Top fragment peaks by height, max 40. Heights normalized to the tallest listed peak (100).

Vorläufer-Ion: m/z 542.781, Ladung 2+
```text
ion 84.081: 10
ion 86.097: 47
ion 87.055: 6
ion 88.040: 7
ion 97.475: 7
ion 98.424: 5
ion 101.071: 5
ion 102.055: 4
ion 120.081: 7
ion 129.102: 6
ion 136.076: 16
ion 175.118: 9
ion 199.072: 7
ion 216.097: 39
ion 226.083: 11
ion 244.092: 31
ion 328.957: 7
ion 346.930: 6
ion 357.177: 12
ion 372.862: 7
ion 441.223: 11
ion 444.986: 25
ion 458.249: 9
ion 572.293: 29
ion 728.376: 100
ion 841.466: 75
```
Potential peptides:
1. NELGVNPWR (prob. 0.99)
Modifications: none
Share of listed intensity explained: 77%
Bond coverage: 5 of 8
Protein match: ADP,ATP carrier protein (GSPATT00024459001, A0E8W1)
Position in protein: 55-63
Protein's organism: Paramecium tetraurelia
Observed mass: 1083.547 Da
Assigned peaks: immonium L/I (86.097) | a1 (87.055) | immonium E (102.055) | y1 (175.118) | a2 (216.097) | b2-H2O (226.083) | b2 (244.092) | b3 (357.177) | y3-NH3 (441.223) | y3 (458.249) | y4 (572.293) | y6 (728.376) | y7 (841.466)

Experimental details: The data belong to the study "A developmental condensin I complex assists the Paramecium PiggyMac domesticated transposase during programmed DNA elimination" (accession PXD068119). Sample origin: Paramecium tetraurelia. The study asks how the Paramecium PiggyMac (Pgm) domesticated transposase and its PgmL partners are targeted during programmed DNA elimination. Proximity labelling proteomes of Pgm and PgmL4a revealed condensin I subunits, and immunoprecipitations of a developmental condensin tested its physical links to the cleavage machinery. Enzyme used for proteolysis: trypsin. Run on timsTOF Pro 2.